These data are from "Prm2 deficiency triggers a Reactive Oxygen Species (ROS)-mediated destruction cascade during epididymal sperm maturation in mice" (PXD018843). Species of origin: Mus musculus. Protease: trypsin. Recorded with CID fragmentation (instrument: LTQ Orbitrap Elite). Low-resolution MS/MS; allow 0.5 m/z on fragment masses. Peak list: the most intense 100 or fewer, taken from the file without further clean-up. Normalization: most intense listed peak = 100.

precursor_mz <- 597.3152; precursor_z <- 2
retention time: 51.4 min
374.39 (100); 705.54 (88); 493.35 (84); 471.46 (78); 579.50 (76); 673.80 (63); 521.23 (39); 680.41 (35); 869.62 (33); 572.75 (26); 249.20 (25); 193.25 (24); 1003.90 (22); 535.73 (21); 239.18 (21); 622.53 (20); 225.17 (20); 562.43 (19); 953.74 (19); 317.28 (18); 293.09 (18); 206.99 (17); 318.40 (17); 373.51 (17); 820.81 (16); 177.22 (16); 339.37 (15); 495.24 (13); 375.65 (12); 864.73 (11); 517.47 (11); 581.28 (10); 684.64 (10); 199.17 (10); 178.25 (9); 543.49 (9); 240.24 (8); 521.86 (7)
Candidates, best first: {"(-17.03)-QYVFTTPNIK": 0.98}
Elemental formula: C57H84N12O16
Monoisotopic mass: 1192.6128 Da
Precursor mass error: +2.5 ppm
Intensity explained: 41%
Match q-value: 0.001
From protein: Equatorin (Eqtn, Q9D9V2)
Location: 78-87
Residues whose order the peaks leave open: Q1-V3, P7-K10
Marked peaks: y3 or b3 374.39, b6-H2O 705.54, y4 471.46, y6 673.80, b4 521.23, y5 572.75, b5 622.53, y7 820.81